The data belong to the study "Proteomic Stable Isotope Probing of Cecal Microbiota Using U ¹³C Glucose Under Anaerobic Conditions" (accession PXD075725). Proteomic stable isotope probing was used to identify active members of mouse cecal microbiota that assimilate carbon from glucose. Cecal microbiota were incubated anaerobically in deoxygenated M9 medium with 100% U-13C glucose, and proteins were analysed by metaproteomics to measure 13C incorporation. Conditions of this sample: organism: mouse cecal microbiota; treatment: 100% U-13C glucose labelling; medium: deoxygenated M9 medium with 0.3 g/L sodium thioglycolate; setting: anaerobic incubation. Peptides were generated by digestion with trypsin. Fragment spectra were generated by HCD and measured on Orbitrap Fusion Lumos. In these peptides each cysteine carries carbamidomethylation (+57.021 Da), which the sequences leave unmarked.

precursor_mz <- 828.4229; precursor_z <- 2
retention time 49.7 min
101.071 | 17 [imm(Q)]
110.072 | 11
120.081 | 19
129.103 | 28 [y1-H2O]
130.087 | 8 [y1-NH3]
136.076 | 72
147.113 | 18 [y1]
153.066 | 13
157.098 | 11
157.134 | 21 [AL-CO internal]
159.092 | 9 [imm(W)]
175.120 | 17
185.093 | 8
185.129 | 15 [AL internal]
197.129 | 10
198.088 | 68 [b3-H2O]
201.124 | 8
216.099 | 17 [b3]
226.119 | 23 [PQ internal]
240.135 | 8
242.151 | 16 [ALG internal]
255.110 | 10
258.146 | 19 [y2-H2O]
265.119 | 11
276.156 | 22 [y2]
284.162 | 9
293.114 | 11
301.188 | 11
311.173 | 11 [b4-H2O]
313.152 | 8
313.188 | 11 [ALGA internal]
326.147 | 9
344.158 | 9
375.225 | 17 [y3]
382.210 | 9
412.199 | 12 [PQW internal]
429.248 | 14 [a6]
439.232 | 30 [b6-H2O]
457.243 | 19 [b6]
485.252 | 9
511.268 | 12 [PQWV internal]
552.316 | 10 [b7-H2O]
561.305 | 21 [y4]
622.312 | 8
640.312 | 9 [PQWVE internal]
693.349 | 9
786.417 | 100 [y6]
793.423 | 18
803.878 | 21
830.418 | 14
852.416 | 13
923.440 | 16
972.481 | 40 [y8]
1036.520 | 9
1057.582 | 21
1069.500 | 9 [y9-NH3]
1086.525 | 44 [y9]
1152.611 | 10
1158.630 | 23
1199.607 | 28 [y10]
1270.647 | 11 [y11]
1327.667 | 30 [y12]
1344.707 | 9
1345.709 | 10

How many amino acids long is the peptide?
16 residues.

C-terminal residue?
Residue: lysine (K).

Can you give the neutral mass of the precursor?
Neutral mass = 2 × (m/z − 1.00728) = 1654.831 Da.

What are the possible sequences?
GSALGALNGEPQWVEK
Probability: 0.99